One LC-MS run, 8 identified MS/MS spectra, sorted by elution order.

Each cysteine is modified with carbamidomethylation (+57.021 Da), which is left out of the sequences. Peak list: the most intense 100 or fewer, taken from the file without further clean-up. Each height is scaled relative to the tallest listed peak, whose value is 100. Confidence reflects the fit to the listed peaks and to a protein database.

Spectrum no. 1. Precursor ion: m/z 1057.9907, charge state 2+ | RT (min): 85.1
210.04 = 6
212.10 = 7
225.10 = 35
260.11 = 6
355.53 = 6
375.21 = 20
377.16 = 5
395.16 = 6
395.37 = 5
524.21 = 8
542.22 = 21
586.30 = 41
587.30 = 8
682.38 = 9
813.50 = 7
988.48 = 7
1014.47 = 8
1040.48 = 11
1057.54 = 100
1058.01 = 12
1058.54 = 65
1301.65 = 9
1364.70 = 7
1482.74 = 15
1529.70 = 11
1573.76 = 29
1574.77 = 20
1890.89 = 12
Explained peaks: 375.21 y3, 586.30 y5, 1573.76 y14, 1890.89 y17, 1014.47 y18 2+, 225.10 b2, 542.22 b5, 1529.70 b14, 395.16 b4-H2O, 524.21 b5-H2O, 212.10 internal PN, 587.30 y5 M+1, 1574.77 y14 M+1
Matches:
1) SHSTEPNLSSFLNDPNPMK: 0.90

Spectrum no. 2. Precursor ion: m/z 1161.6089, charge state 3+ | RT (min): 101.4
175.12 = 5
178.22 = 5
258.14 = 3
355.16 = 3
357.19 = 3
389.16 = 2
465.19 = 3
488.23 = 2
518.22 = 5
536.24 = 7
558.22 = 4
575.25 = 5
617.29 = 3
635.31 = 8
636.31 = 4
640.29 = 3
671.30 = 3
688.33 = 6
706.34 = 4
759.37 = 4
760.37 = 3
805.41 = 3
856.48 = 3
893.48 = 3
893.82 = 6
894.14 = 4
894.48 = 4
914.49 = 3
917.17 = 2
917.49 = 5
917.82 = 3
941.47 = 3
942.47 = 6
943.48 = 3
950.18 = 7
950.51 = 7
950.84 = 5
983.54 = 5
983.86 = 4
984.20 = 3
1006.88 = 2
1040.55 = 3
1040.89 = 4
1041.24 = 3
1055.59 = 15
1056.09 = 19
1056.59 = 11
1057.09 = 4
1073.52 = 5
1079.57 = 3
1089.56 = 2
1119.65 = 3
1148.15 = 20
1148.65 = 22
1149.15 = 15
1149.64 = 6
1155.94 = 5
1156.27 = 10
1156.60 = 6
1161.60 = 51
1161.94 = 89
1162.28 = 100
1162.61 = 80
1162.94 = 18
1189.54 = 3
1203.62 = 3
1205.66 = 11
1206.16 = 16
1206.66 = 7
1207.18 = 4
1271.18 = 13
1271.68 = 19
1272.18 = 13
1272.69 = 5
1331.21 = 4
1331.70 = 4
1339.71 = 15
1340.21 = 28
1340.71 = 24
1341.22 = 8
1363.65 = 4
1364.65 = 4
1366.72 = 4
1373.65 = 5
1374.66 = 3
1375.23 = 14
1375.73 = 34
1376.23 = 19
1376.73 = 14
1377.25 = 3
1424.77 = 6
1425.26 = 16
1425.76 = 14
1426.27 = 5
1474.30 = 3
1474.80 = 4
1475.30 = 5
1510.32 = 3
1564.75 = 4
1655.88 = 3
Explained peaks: 175.12 y1, 856.48 y8, 1055.59 y19 2+, 1119.65 y20 2+, 1148.15 y21 2+, 1205.66 y22 2+, 1271.18 y23 2+, 1339.71 y24 2+, 1375.23 y25 2+, 1424.77 y26 2+, 1474.30 y27 2+, 465.19 b4, 536.24 b5, 635.31 b6, 805.41 b8, 942.47 b9, 1073.52 b10, 1373.65 b13, 1655.88 y15-NH3, 1331.21 y24-NH3 2+, 1366.72 y25-NH3 2+, 518.22 b5-H2O, 617.29 b6-H2O, 1155.94 prec-NH3 3+, 1161.60 prec 3+, 389.16 internal TDTA, 636.31 b6 M+1, 1056.09 y19 2+ M+1, 1056.59 y19 2+ M+2, 1057.09 y19 2+ M+3, 1148.65 y21 2+ M+1, 1149.15 y21 2+ M+2, 1156.27 prec-NH3 3+ M+1, 1156.60 prec-NH3 3+ M+2, 1161.94 prec 3+ M+1, 1162.28 prec 3+ M+2, 1162.61 prec 3+ M+3, 1206.16 y22 2+ M+1, 1206.66 y22 2+ M+2, 1271.68 y23 2+ M+1, 1272.18 y23 2+ M+2, 1272.69 y23 2+ M+3, 1340.21 y24 2+ M+1, 1340.71 y24 2+ M+2, 1341.22 y24 2+ M+3, 1374.66 b13 M+1, 1375.73 y25 2+ M+1, 1376.23 y25 2+ M+2, 1376.73 y25 2+ M+3, 1425.26 y26 2+ M+1, 1425.76 y26 2+ M+2, 1426.27 y26 2+ M+3, 1474.80 y27 2+ M+1, 1475.30 y27 2+ M+2
Matches:
1) FTDTAVVAHMDGKPNLIFQVANTRPSPLTSVR: 0.90

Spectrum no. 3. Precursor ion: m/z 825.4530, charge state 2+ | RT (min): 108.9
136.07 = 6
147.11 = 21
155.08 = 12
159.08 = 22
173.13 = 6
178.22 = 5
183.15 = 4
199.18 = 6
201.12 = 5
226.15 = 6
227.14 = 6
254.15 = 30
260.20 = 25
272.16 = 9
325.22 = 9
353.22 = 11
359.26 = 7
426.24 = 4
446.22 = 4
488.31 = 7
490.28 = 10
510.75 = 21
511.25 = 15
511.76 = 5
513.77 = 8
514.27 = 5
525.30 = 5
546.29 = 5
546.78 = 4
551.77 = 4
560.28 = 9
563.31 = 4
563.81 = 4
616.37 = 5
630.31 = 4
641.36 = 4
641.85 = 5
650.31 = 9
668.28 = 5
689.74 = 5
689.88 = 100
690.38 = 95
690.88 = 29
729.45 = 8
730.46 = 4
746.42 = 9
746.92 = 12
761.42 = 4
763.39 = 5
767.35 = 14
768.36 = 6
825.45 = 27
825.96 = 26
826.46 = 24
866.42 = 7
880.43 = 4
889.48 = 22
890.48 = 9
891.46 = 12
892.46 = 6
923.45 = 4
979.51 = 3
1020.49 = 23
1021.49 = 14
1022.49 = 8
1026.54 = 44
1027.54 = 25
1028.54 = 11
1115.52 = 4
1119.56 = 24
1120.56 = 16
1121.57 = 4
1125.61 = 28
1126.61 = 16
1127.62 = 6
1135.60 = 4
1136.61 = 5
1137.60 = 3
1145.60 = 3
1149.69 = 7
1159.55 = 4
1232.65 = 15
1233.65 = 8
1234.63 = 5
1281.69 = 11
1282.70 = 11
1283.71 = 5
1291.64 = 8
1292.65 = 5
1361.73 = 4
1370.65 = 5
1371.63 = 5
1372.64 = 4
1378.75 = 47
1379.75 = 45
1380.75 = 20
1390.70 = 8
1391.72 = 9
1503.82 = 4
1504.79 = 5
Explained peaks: 147.11 y1, 260.20 y2, 359.26 y3, 488.31 y4, 616.37 y5, 729.45 y6, 889.48 y7, 1026.54 y8, 513.77 y8 2+, 1125.61 y9, 563.31 y9 2+, 1281.69 y11, 641.36 y11 2+, 1378.75 y12, 689.88 y12 2+, 746.42 y13 2+, 159.08 b2, 272.16 b3, 426.24 b5, 525.30 b6, 761.42 b8, 1291.64 b12, 1390.70 b13, 1361.73 y12-NH3, 254.15 b3-H2O, 825.45 prec 2+, 155.08 internal PG, 353.22 internal PGVV, 490.28 internal PGVVH, 650.31 internal PGVVHC, 563.81 y9 2+ M+1, 641.85 y11 2+ M+1, 690.38 y12 2+ M+1, 690.88 y12 2+ M+2, 730.46 y6 M+1, 746.92 y13 2+ M+1, 825.96 prec 2+ M+1, 826.46 prec 2+ M+2, 890.48 y7 M+1, 1027.54 y8 M+1, 1028.54 y8 M+2, 1126.61 y9 M+1, 1282.70 y11 M+1, 1283.71 y11 M+2, 1292.65 b12 M+1, 1379.75 y12 M+1, 1380.75 y12 M+2
Matches:
1) SALPGVVHCLQEVLK: 0.99

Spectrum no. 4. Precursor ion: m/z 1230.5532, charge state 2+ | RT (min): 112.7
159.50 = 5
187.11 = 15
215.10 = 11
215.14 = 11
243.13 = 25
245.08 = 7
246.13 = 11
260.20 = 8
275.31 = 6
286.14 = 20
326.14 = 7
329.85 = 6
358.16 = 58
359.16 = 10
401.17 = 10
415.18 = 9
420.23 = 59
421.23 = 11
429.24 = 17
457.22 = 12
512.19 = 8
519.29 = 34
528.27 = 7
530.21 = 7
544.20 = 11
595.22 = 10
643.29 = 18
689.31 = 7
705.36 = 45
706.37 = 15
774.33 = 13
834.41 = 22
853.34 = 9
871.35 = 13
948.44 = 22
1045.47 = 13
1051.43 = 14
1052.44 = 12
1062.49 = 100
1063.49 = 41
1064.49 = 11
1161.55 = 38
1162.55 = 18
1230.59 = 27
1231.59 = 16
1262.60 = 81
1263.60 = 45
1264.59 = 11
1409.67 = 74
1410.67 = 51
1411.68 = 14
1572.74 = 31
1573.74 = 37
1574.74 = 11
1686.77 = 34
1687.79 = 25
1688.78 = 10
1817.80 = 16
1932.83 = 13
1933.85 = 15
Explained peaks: 260.20 y2, 420.23 y3, 519.29 y4, 705.36 y6, 834.41 y7, 948.44 y8, 1062.49 y9, 1161.55 y10, 1262.60 y11, 1409.67 y12, 1572.74 y13, 1686.77 y14, 1817.80 y15, 1932.83 y16, 243.13 b2, 358.16 b3, 457.22 b4, 528.27 b5, 643.29 b6, 774.33 b7, 1051.43 b9, 1045.47 y9-NH3, 871.35 b8-NH3, 215.14 a2, 429.24 a4, 187.11 internal DV-CO, 215.10 internal DV, 245.08 internal ED, 286.14 internal DVA, 401.17 internal DVAD, 359.16 b3 M+1, 421.23 y3 M+1, 706.37 y6 M+1, 1052.44 b9 M+1, 1063.49 y9 M+1, 1064.49 y9 M+2, 1162.55 y10 M+1, 1263.60 y11 M+1, 1264.59 y11 M+2, 1410.67 y12 M+1, 1411.68 y12 M+2, 1573.74 y13 M+1, 1574.74 y13 M+2, 1687.79 y14 M+1, 1688.78 y14 M+2
Matches:
1) LEDVADMNYFTVNNEGEVCIK: 0.99

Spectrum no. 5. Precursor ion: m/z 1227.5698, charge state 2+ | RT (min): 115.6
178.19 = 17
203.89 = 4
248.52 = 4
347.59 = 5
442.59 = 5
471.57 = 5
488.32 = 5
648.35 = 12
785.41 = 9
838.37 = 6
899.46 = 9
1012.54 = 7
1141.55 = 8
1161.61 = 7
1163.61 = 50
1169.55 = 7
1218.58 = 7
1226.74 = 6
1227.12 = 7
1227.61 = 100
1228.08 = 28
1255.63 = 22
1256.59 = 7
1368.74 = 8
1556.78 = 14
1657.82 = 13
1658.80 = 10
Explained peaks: 488.32 y4, 648.35 y5, 785.41 y6, 899.46 y7, 1012.54 y8, 1255.63 y10, 1556.78 y13, 1657.82 y14, 1218.58 prec-H2O 2+
Matches:
1) LSSCDSFTSTINELNHCLSLR: 0.90

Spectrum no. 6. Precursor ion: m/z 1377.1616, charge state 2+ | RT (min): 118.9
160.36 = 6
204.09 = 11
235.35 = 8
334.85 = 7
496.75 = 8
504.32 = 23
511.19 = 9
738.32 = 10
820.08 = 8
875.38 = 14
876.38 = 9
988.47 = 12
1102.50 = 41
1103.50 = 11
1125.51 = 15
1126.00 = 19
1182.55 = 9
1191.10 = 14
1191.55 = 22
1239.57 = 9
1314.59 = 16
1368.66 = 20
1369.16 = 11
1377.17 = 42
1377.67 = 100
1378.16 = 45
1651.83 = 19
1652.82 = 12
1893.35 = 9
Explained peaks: 504.32 y4, 1651.83 y14, 511.19 b4, 738.32 b6, 875.38 b7, 988.47 b8, 1102.50 b9, 1314.59 b11, 1125.51 b19 2+, 1182.55 b10-NH3, 1368.66 prec-NH3 2+, 1377.17 prec 2+, 876.38 b7 M+1, 1103.50 b9 M+1, 1126.00 b19 2+ M+1, 1369.16 prec-NH3 2+ M+1, 1377.67 prec 2+ M+1, 1378.16 prec 2+ M+2, 1652.82 y14 M+1
Matches:
1) [Gln->pyro-Glu]-QFDHLNHLNPDKFESTDLDMLIK: 0.90

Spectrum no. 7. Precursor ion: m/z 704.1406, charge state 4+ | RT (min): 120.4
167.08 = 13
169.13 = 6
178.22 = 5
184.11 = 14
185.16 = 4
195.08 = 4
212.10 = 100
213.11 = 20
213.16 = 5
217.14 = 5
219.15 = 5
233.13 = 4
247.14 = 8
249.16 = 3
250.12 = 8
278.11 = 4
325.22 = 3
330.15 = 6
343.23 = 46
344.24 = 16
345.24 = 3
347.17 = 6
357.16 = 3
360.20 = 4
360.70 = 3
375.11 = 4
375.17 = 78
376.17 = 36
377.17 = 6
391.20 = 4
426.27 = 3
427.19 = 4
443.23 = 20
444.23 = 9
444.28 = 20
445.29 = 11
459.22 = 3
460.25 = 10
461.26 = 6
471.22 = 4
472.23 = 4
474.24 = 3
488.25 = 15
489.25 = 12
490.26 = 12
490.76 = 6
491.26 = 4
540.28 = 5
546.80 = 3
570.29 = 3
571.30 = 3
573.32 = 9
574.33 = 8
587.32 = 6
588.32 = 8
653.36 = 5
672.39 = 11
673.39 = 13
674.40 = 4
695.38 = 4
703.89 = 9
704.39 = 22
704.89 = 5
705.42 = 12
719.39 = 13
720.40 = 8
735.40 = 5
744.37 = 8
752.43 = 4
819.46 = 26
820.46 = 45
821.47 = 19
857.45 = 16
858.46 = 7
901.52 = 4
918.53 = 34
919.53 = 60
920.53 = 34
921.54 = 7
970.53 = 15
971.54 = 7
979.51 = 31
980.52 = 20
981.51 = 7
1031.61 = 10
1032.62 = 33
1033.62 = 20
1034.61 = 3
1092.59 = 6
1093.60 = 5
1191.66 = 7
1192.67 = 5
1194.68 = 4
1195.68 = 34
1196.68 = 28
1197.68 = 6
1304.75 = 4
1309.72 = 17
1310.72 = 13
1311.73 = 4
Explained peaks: 719.39 y6, 360.20 y6 2+, 979.51 y8, 490.26 y8 2+, 1092.59 y9, 546.80 y9 2+, 1191.66 y10, 1304.75 y11, 744.37 b6, 857.45 b7, 970.53 b8, 490.76 y8 2+ M+1, 491.26 y8 2+ M+2, 720.40 y6 M+1, 858.46 b7 M+1, 971.54 b8 M+1, 980.52 y8 M+1, 981.51 y8 M+2, 1093.60 y9 M+1, 1192.67 y10 M+1
Matches:
1) KQEWTAIIPNSQLIVIPYPHNVPR: 0.90

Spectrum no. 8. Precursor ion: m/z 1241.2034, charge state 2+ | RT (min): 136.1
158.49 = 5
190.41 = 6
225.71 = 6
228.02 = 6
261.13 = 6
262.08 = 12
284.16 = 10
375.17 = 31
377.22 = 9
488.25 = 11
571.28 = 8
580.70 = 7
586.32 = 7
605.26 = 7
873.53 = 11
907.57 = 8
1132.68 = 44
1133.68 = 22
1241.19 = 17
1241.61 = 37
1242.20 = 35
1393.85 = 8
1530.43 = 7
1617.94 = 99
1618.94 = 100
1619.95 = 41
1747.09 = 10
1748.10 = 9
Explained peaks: 907.57 y8, 1132.68 y11, 1617.94 y16, 873.53 y17 2+, 262.08 b2, 375.17 b3, 488.25 b4, 1133.68 y11 M+1, 1618.94 y16 M+1, 1619.95 y16 M+2
Matches:
1) TCLITFKPGAFIPGAPVQPVVLR: 0.90

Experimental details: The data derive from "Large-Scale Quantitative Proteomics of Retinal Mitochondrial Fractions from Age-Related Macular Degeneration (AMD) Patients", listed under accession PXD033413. The sample under study is from Homo sapiens. Experimental condition: material: retinal pigment epithelium, organelle-enriched fraction; clinical group: early AMD (Minnesota Grading System stage 2). Enzymatic digestion was performed using trypsin. Spectra were acquired on Orbitrap Fusion Lumos.